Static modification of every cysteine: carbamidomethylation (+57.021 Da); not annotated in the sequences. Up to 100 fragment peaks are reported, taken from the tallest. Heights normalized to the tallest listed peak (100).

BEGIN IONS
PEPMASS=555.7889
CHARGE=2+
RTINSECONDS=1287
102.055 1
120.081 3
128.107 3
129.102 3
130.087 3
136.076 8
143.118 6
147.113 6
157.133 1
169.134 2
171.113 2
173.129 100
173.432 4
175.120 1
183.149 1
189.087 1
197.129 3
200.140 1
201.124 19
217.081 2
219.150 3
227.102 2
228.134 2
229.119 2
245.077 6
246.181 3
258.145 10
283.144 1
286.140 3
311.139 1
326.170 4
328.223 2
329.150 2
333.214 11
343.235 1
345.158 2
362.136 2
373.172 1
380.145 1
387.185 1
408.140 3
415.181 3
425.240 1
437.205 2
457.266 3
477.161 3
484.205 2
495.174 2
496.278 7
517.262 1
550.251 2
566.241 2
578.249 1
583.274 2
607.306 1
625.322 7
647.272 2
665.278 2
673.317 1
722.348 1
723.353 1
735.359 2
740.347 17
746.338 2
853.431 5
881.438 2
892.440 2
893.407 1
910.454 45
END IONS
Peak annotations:
102.055: imm. E
129.102: y1-H2O
130.087: y1-NH3
136.076: imm. Y
143.118: LG-CO internal
147.113: y1
171.113: LG internal
173.129: a2
201.124: b2
217.081: DE-CO internal
229.119: LD internal
245.077: DE internal
246.181: y2
258.145: b3
286.140: GLD internal
333.214: y3
362.136: EYS-H2O internal
380.145: EYS internal
408.140: DEY internal
415.181: GLDE internal
495.174: DEYS internal
496.278: y4
607.306: y5-H2O
625.322: y5
740.347: y6
853.431: y7
892.440: y8-H2O
910.454: y8
Candidate: SLGLDEYSVK
Confidence: 99%
Modified residues: none
Elemental formula: C49H79N11O18
Theoretical neutral mass: 1109.5605 Da
Precursor error: +2.5 ppm
Cleavages seen: 8 of 9
Precursor neutral mass: 1109.563 Da

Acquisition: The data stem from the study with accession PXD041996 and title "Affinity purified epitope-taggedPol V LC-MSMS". The origin of the sample is Arabidopsis thaliana. The proteins underwent trypsin digestion. The fragmentation method was HCD, and the measurements were made on Q Exactive.